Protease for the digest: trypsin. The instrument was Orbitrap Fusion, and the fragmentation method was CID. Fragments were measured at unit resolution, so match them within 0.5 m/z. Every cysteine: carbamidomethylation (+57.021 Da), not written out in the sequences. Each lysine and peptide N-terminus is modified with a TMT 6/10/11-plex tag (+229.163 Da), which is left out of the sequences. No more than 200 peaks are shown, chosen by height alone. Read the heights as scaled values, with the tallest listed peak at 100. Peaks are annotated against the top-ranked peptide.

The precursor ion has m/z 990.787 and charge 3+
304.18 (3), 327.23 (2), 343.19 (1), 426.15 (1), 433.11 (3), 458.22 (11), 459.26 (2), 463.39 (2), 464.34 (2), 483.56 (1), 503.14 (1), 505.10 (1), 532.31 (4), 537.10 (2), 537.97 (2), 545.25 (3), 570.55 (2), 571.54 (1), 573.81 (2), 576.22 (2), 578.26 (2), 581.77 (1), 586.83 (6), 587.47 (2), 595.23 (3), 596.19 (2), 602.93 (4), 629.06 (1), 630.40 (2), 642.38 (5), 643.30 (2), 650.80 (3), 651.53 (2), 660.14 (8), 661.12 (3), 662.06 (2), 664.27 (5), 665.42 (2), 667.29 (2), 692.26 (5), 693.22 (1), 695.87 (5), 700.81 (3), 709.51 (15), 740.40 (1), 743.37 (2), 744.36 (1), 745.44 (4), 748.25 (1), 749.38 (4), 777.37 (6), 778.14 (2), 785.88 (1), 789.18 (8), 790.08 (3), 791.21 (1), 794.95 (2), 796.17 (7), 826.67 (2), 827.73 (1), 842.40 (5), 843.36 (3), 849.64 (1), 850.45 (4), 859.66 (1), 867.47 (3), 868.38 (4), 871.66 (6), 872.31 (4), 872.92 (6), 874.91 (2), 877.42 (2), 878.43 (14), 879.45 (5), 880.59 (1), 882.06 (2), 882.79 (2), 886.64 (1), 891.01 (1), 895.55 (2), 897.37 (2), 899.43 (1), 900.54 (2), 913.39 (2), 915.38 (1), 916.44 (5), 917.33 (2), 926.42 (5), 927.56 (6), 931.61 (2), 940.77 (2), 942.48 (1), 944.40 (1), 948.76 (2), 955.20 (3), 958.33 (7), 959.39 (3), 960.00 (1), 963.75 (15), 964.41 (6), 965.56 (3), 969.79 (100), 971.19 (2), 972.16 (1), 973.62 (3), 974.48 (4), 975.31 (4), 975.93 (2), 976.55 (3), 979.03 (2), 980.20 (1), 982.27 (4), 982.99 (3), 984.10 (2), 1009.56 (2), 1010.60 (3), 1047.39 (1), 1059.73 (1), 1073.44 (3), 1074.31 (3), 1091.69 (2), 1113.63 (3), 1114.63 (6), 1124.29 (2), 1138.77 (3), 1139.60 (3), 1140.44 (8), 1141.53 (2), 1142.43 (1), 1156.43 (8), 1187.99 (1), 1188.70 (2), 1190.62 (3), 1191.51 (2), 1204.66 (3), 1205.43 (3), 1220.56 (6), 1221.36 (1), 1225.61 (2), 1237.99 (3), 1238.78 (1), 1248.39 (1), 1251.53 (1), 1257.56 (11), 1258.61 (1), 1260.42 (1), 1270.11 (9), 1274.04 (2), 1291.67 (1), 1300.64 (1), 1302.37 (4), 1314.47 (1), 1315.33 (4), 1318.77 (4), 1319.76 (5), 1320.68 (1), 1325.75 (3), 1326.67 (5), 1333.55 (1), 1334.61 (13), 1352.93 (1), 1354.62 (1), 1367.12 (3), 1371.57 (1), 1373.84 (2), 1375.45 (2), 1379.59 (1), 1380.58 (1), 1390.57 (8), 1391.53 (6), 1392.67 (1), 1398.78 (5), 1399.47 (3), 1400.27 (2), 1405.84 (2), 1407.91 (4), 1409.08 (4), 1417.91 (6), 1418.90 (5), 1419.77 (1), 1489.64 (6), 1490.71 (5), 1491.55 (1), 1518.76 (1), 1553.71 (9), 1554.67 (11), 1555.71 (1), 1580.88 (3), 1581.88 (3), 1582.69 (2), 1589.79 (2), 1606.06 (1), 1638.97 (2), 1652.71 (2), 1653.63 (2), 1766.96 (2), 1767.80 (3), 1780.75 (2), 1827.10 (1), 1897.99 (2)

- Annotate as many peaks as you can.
  304.18 y2
433.11 y3
458.22 b2
459.26 b2 isotope
532.31 y4
545.25 b3
695.87 y11^2+
709.51 b11^2+
749.38 b5
777.37 y12^2+
878.43 b6
879.45 b6 isotope
926.42 y7
974.48 b7-H2O
1073.44 y8
1140.44 y19^2+
1190.62 b9
1191.51 b9 isotope
1318.77 b10
1390.57 y11
1391.53 y11 isotope
1398.78 b22^2+
1553.71 y12
1554.67 y12 isotope
1580.88 b12
1581.88 b12 isotope
1652.71 y13
1653.63 y13 isotope

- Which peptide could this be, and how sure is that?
  IDSFGENPTQVYGEMM(ox)HEQVEER 85%; else IDSFGENPTQVYGEM(ox)MHEQVEER 15%
Localization is not certain.